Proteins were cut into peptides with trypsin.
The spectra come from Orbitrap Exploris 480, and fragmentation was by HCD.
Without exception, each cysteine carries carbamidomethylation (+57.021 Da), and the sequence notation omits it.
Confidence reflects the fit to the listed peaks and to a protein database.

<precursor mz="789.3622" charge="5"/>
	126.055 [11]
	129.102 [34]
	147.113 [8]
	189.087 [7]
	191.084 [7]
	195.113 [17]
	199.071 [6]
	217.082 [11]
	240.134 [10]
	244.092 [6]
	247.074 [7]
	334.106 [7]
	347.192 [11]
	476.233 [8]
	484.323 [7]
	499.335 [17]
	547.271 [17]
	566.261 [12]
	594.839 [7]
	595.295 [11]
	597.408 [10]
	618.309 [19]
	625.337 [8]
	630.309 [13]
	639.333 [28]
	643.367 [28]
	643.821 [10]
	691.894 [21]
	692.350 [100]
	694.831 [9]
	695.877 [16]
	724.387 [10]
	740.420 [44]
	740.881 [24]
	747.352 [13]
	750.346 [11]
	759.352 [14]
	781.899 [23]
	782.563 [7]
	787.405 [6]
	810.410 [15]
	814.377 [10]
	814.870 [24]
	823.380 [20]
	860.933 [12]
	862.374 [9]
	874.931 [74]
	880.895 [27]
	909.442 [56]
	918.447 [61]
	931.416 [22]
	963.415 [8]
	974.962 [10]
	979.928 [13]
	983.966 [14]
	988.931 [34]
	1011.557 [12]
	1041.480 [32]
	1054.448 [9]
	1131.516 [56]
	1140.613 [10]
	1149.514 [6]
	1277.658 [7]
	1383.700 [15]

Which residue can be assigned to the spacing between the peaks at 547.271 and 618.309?
Measured gap 71.038 versus residue mass 71.037: a match to alanine (A).

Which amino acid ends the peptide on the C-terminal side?
Lysine, K.

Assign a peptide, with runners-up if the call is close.
- IRTLLGQNDEHIGDGESMDTDQEEKPATDEAAEAEK - 99%

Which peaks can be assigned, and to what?
b16++: 874.931
b17++: 918.447
y11: 1131.516
b17-H2O++: 909.442
y18++: 988.931
y1-H2O: 129.102
b19++: 1041.480
b11++: 639.333
y16++: 880.895
y15-NH3++: 814.870
b14++: 781.899
y17++: 931.416
y15++: 823.380
y6: 618.309
y5: 547.271
b12++: 695.877
b15++: 810.410
y14++: 759.352
b18++: 983.966
y7: 747.352
y18-H2O++: 979.928
y12++: 630.309
b9: 1011.557
y11++: 566.261
y3: 347.192
int(ES): 217.082
y14-H2O++: 750.346
b13++: 724.387
b18-H2O++: 974.962
y15-H2O++: 814.377
b5: 597.408
y13++: 694.831
y19++: 1054.448
y8: 862.374
y4: 476.233
y1: 147.113
int(SMD): 334.106
int(MD): 247.074
b4: 484.323
b11: 1277.658
int(ES-CO): 189.087
int(DQ): 244.092
int(ES-H2O): 199.071
b21++: 1149.514

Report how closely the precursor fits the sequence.
We calculate m/z 789.3615, so the error is +0.9 ppm.

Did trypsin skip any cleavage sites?
The number of missed sites is 1: after R2.

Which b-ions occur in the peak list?
b4, b5, b9, b11, b12, b13, b14, b15, b16, b17, b18, b19 and b21.